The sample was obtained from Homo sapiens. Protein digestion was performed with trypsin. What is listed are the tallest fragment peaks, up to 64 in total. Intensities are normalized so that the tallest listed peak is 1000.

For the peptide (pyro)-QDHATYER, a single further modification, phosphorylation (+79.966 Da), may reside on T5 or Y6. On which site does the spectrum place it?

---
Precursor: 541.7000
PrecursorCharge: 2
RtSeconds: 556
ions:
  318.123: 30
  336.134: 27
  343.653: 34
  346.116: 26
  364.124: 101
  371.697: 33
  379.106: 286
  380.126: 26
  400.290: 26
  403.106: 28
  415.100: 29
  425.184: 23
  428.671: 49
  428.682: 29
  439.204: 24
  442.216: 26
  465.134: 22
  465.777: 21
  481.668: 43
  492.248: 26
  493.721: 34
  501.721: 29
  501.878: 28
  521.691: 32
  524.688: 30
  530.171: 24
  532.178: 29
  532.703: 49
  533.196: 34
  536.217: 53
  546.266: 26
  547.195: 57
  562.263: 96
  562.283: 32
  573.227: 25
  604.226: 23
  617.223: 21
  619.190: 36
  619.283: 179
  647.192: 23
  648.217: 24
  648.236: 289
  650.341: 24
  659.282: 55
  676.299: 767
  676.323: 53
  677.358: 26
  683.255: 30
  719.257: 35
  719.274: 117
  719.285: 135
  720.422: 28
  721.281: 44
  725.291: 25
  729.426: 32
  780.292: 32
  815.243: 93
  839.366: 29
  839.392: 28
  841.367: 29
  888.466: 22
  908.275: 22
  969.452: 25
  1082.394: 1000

The location is Y6: (pyro)-QDHATY(ph)ER. b5 at 536.217 and y3 at 547.195 will fit Y6 but will not fit T5.

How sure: very strong
Annotated peaks: 1082.394 = p; 648.236 = y4; 719.274 = y5; 364.124 = b3; 547.195 = y3; 536.217 = b5; 428.671 = y6(2+); 532.703 = p-18(2+); 336.134 = a3; 346.116 = b3-18; 530.171 = y3-17; 908.275 = b7